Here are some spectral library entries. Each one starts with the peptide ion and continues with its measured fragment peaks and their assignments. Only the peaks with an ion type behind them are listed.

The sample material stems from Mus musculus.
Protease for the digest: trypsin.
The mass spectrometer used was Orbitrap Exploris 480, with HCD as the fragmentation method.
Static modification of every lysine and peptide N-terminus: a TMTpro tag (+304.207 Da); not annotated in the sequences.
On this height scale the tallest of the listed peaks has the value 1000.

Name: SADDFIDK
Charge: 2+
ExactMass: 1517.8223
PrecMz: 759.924
ms2:
  693.34: 1000  # b(4)+
  451.32: 881  # y(1)+
  1068.52: 534  # b(7)+
  840.41: 528  # b(5)+
  566.35: 499  # y(2)+
  578.31: 457  # b(3)+
  953.50: 414  # b(6)+
  826.51: 400  # y(4)+
  305.22: 290  # tag ion
  941.53: 240  # y(5)+
  679.44: 224  # y(3)+
  392.25: 209  # b(1)+
  812.42: 155  # a(5)+
  463.29: 139  # b(2)+
  1127.60: 95  # y(7)+
  1056.56: 90  # y(6)+
  925.50: 72  # a(6)+
  435.29: 60  # a(2)+
  364.25: 53  # a(1)+
P(correct): 99%

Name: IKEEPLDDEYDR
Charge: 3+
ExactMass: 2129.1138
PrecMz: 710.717
ms2:
  582.26: 1000  # y(4)+
  175.12: 990  # y(1)+
  697.28: 834  # y(5)+
  1022.45: 699  # y(8)+
  554.85: 404  # b(4)++
  418.30: 259  # b(1)+
  453.21: 256  # y(3)+
  856.92: 244  # y(11)++
  305.22: 240  # tag ion
  136.08: 209  # immonium Y
  1151.49: 175  # y(9)+
  490.33: 151  # b(3)++
  812.31: 149  # y(6)+
  390.31: 137  # a(1)+
  774.95: 133  # b(8)++
  273.12: 111  # y(2)-NH3+
  1280.54: 109  # y(10)+
P(correct): 99%

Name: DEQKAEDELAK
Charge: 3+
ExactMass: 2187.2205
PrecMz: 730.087
ms2:
  451.32: 1000  # y(1)+
  522.36: 980  # y(2)+
  420.25: 737  # b(1)+
  764.49: 666  # y(4)+
  305.22: 636  # tag ion
  635.45: 448  # y(3)+
  1008.56: 389  # y(6)+
  1079.60: 389  # y(7)+
  712.88: 363  # b(7)++
  549.29: 340  # b(2)+
  777.91: 325  # b(8)++ isotope
  777.41: 297  # b(8)++
  756.46: 253  # y(8)++
  879.52: 205  # y(5)+
  655.37: 198  # b(6)++
  555.33: 180  # b(4)++
P(correct): 99%